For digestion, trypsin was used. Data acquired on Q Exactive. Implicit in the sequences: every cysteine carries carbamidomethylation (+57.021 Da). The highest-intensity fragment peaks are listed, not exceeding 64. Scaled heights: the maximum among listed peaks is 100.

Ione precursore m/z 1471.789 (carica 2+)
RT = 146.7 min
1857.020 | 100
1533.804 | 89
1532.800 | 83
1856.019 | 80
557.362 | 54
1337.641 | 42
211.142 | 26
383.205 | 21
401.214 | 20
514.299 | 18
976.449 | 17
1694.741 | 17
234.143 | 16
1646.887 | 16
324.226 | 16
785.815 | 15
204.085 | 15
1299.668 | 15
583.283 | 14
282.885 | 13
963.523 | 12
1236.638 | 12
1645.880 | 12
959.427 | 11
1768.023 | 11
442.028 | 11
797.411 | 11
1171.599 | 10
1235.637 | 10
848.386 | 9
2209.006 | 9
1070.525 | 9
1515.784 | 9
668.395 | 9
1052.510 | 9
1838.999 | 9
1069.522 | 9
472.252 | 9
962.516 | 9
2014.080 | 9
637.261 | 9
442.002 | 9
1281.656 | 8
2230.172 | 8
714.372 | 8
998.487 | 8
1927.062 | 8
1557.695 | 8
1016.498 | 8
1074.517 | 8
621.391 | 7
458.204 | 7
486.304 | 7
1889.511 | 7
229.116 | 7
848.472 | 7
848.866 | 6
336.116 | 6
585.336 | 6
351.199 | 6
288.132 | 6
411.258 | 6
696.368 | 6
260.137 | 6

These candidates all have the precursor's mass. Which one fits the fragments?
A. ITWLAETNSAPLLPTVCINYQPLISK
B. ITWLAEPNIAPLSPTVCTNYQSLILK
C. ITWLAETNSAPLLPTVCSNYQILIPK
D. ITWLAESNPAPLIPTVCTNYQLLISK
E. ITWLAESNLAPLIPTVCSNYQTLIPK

A; ITWLAETNSAPLLPTVCINYQPLISK. Matched b and y ion counts: 15 for A, 4 for B, 11 for C, 5 for D and 4 for E.

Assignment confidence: 0.99
Fragment ions: 211.142 is internal PL | 234.143 is y2 | 260.137 is internal TW-CO | 288.132 is internal TW | 324.226 is internal PLL | 383.205 is b3-H2O | 401.214 is b3 | 411.258 is internal LPTV | 458.204 is internal PTVC | 472.252 is internal TWLA | 486.304 is a4 | 514.299 is b4 | 557.362 is y5 | 585.336 is b5 | 621.391 is internal PLLPTV | 668.395 is y6-NH3 | 696.368 is b6-H2O | 714.372 is b6 | 797.411 is b7-H2O | 848.472 is y7 | 962.516 is y8 | 998.487 is b9-H2O | 1016.498 is b9 | 1069.522 is b10-H2O | 1070.525 is b10-H2O M+1 | 1235.637 is y10 | 1236.638 is y10 M+1 | 1515.784 is y13-NH3 | 1532.800 is y13 | 1533.804 is y13 M+1 | 1645.880 is y14 | 1646.887 is y14 M+1 | 1838.999 is y16-NH3 | 1856.019 is y16 | 1857.020 is y16 M+1 | 1927.062 is y17 | 2014.080 is y18